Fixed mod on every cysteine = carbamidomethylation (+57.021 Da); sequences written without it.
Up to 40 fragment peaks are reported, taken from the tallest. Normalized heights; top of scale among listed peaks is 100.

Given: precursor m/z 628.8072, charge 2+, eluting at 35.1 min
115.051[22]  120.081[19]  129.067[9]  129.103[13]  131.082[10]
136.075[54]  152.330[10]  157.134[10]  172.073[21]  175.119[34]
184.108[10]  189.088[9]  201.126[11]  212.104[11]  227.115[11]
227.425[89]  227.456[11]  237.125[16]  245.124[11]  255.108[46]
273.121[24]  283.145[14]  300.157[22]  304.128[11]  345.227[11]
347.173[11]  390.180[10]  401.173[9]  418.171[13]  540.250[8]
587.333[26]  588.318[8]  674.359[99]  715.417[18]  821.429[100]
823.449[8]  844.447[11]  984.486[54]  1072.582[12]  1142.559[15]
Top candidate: [+43.0058]-AGTYFSNQAVR
Match confidence: probable, 90%
Next best: nothing close
Elemental formula: C54H81N17O18; Share of listed intensity explained: 60%; Cleavages seen: 8 of 10; Protein: Protein RRP5 homolog (PDCD11, Q14690); Taxon: Homo sapiens; Precursor neutral mass: 1255.600 Da
Annotation:
115.051[22](b1)  120.081[19](imm. F)  129.067[9](?)  129.103[13](?)  131.082[10](?)
136.075[54](imm. Y)  152.330[10](?)  157.134[10](?)  172.073[21](b2)  175.119[34](y1)
184.108[10](?)  189.088[9](?)  201.126[11](?)  212.104[11](?)  227.115[11](?)
227.425[89](?)  227.456[11](?)  237.125[16](?)  245.124[11](a3)  255.108[46](b3-H2O)
273.121[24](b3)  283.145[14](?)  300.157[22](?)  304.128[11](?)  345.227[11](y3)
347.173[11](?)  390.180[10](?)  401.173[9](?)  418.171[13](b4-H2O)  540.250[8](?)
587.333[26](y5)  588.318[8](?)  674.359[99](y6)  715.417[18](?)  821.429[100](y7)
823.449[8](?)  844.447[11](?)  984.486[54](y8)  1072.582[12](?)  1142.559[15](y10)

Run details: The sample was sourced from Homo sapiens. Cleavage enzyme: trypsin. Instrument = timsTOF Pro; fragmentation = HCD.